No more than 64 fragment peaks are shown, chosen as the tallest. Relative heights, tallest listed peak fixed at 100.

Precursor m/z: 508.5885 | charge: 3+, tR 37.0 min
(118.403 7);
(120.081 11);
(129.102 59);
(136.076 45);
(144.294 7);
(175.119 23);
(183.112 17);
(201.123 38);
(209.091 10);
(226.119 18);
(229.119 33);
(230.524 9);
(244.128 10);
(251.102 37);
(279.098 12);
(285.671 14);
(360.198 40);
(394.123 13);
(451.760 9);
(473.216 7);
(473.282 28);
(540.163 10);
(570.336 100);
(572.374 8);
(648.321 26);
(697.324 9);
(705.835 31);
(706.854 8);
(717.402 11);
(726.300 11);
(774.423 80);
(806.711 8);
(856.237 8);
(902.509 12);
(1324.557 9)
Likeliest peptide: IDYDDKGFPLGQR
Estimated confidence: near certain
Theoretical neutral mass: 1522.7416 Da
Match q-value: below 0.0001
Neutral mass: 1522.744 Da
What each peak is: y5 at 570.336, y7 at 774.423, Imm-Y at 136.076, y3 at 360.198, a2 at 201.123, int. DY-CO at 251.102, b2 at 229.119, y12 2+ at 705.835, y4 at 473.282, y11 2+ at 648.321, y1 at 175.119, y5 2+ at 285.671, int. DYD at 394.123, int. DY at 279.098, y8 at 902.509, Imm-F at 120.081, y6 at 717.402, int. DK at 244.128, y12-NH3 2+ at 697.324, y8 2+ at 451.760

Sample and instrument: Sample from Diaphorina citri. Digestion enzyme: trypsin. Mass spectrometer: Q Exactive.